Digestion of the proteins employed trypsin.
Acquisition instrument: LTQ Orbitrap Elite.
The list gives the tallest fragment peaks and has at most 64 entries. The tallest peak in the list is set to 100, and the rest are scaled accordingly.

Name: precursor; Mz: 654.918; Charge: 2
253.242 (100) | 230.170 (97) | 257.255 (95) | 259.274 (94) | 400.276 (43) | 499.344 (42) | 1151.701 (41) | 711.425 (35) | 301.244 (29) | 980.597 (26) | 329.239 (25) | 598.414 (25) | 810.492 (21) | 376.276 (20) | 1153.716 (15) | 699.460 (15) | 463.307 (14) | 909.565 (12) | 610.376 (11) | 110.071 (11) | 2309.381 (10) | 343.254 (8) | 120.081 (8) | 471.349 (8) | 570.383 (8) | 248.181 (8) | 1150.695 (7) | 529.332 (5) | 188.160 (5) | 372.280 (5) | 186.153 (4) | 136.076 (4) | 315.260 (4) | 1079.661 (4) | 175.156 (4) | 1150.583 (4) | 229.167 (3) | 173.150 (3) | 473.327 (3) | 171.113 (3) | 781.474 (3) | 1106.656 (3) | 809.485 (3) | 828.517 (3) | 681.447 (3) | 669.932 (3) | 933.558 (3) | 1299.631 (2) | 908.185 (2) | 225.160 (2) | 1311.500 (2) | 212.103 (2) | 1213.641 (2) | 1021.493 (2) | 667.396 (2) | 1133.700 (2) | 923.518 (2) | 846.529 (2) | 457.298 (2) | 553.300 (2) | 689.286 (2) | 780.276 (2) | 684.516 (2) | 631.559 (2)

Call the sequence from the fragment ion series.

Precursor (2+) at m/z 654.918: neutral mass 1307.821 Da.

y fragments, read from the C-terminus, starting with one water and one proton (19.018):
y1 376.276: +357.258 = K(+229.16)
y2 463.307: +87.031 = S
y3 610.376: +147.069 = F
y4 711.425: +101.049 = T
y5 810.492: +99.067 = V
y6 909.565: +99.073 = V
y7 980.597: +71.032 = A
Spacing between the final y ion and MH+: 328.23 = V with the terminal +229.16

b series, read from the N-terminus, starting from a proton (1.007):
b1 329.239: +328.232 = V with the terminal +229.16
b2 400.276: +71.037 = A
b3 499.344: +99.068 = V
b4 598.414: +99.070 = V
b5 699.460: +101.046 = T
b6 846.529: +147.069 = F
b7 933.558: +87.029 = S
From the last b ion to the whole peptide (MH+, less water): 357.26 = K(+229.16)

It matches [TMT6plex]-VAVVTFSK[TMT6plex], which is 1307.822 Da by calculation.

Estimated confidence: near certain
Peaks accounted for: cleaved tag (230.170), b2 (400.276), b3 (499.344), y4 (711.425), a1 (301.244), y7 (980.597), b1 (329.239), b4 (598.414), y5 (810.492), y1 (376.276), b5 (699.460), y2 (463.307), y6 (909.565), y3 (610.376), immonium F (120.081), a3 (471.349), a2 (372.280), b6-H2O (828.517), b5-H2O (681.447), b7 (933.558), b6 (846.529)